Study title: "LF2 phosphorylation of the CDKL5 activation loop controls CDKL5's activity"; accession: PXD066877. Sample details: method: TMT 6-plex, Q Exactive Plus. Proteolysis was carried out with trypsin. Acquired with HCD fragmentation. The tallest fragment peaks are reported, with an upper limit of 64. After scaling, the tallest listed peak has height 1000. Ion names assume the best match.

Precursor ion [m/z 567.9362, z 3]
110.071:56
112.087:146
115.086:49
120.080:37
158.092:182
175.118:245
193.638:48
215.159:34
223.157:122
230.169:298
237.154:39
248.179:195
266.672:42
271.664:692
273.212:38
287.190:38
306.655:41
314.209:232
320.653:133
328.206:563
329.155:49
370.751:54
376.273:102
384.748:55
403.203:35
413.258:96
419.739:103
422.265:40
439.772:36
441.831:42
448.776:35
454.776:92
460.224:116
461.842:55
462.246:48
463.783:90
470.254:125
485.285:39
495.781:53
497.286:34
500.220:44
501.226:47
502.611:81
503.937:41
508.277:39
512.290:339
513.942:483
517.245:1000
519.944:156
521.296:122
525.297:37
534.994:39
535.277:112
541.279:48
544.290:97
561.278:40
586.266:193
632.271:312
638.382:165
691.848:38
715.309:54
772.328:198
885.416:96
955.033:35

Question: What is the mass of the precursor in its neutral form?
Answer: 1700.787 Da. Working: subtract the proton mass 1.00728 from the m/z, then multiply by 3.

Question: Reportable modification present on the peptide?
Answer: Yes. The peptide carries the following: a TMT 6/10/11-plex tag on the N-terminus, phosphorylation on S3 and oxidation on M7.

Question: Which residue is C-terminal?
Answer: Arginine, written R.

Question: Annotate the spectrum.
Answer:
- 175.118: y1
- 403.203: y5
- 460.224: y6
- 517.245: y7
- 632.271: y8
- 193.638: b1++
- 237.154: b2++
- 320.653: b3++
- 462.246: b6++
- 158.092: y1-NH3
- 329.155: y4-NH3
- 500.220: y7-NH3
- 715.309: y9-CH4SO
- 772.328: y10-CH4SO
- 885.416: y11-CH4SO
- 271.664: b3-H3PO4++
- 328.206: b4-H3PO4++
- 384.748: b5-H3PO4++
- 413.258: b6-H3PO4++
- 544.290: b8-H3PO4++
- 535.277: parent-H3PO4+++
- 112.087: imm R-NH3
- 230.169: intact tag

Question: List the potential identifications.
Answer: [TMT6plex]-RSS[Phospho]LLGM[Oxidation]DGGGGGGR
Probability correct: 0.95
Alternative assignments: none